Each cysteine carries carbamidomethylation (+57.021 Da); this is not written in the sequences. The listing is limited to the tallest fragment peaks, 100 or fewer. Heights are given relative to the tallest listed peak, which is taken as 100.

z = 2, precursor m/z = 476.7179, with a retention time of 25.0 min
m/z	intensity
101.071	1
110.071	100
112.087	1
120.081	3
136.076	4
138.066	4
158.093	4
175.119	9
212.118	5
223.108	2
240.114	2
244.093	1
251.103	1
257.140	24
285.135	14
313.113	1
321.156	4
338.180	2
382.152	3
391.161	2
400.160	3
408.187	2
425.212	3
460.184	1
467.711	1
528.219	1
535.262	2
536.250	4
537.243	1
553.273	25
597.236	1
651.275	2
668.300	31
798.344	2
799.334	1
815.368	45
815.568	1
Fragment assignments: [(175.119, "y1 +R"), (338.180, "y2 +Y"), (425.212, "y3 +S"), (553.273, "y4 +Q"), (668.300, "y5 +D"), (815.368, "y6 +F"), (408.187, "y6 2+"), (285.135, "b2 +HF"), (400.160, "b3 +D"), (528.219, "b4 +Q"), (158.093, "y1-NH3"), (321.156, "y2-NH3"), (535.262, "y4-H2O"), (536.250, "y4-NH3"), (651.275, "y5-NH3"), (798.344, "y6-NH3"), (382.152, "b3-H2O"), (597.236, "b5-H2O"), (257.140, "a2"), (467.711, "precursor-H2O 2+"), (223.108, "int. SY-CO"), (244.093, "int. DQ"), (251.103, "int. SY"), (391.161, "int. FDQ"), (101.071, "immonium Q"), (110.071, "immonium H"), (112.087, "immonium R-NH3"), (120.081, "immonium F"), (136.076, "immonium Y")]
Candidate peptides:
  HFDQSYR | 99%
Modifications: none | Formula: C42H57N13O13 | Protein: Myomesin 2 (Myom2, Q14BI5) | Location: 15-21 | Neutral mass: 951.421 Da | Stretches of unproven order: none

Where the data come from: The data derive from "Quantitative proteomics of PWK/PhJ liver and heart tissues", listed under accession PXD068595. Organism: Mus musculus. Recorded for this sample: strain: PWK/PhJ; material: heart. The protease here was trypsin. Instrument = Orbitrap Exploris 480; fragmentation = HCD.